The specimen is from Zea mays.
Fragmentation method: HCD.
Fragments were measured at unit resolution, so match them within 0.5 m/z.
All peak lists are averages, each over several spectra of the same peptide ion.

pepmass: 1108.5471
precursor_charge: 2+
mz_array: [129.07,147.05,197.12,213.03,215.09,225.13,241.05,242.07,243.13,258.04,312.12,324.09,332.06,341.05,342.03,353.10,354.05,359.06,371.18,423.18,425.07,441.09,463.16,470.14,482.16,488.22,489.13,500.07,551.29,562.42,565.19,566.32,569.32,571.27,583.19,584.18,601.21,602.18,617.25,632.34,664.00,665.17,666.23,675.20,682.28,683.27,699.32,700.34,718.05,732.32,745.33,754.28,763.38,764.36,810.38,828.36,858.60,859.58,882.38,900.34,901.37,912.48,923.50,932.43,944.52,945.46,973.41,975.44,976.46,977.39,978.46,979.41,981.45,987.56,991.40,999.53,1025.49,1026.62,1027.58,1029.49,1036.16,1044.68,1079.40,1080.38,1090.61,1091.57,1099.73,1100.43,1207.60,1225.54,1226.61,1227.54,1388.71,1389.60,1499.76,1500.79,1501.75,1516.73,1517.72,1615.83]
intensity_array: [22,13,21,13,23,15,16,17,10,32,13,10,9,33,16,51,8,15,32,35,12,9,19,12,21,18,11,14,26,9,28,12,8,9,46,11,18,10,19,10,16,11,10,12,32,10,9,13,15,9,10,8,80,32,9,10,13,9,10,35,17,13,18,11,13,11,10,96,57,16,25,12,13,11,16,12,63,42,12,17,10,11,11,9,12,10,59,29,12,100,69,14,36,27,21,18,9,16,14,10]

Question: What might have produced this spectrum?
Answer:
- ELQETVQYPVEHPDKFEK (confident)

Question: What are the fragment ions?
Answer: 129.07 [y_1-H2O], 147.05 [y_1], 215.09 [a_2], 225.13 [b_2-H2O], 243.13 [b_2], 353.10 [b_3-H2O], 371.18 [b_3], 423.18 [y_3], 482.16 [b_4-H2O], 500.07 [b_4], 551.29 [y_4], 583.19 [b_5-H2O], 601.21 [b_5], 682.28 [b_6-H2O], 700.34 [b_6], 745.33 [y_6-H2O], 763.38 [y_6], 764.36 [y_6 isotope], 810.38 [b_7-H2O], 828.36 [b_7], 882.38 [y_7-H2O], 900.34 [y_7], 901.37 [y_7 isotope], 923.50 [y_15 2+], 973.41 [b_8-H2O], 987.56 [y_16 2+], 991.40 [b_8], 1029.49 [y_8], 1099.73 [precursor-H2O 2+], 1207.60 [y_10-H2O], 1225.54 [y_10], 1226.61 [y_10 isotope], 1388.71 [y_11], 1389.60 [y_11 isotope], 1516.73 [y_12], 1517.72 [y_12 isotope], 1615.83 [y_13]

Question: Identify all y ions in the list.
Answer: y1, y3, y4, y6, y7, y8, y10, y11, y12, y13, y15 and y16.

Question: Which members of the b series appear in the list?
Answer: b2, b3, b4, b5, b6, b7 and b8.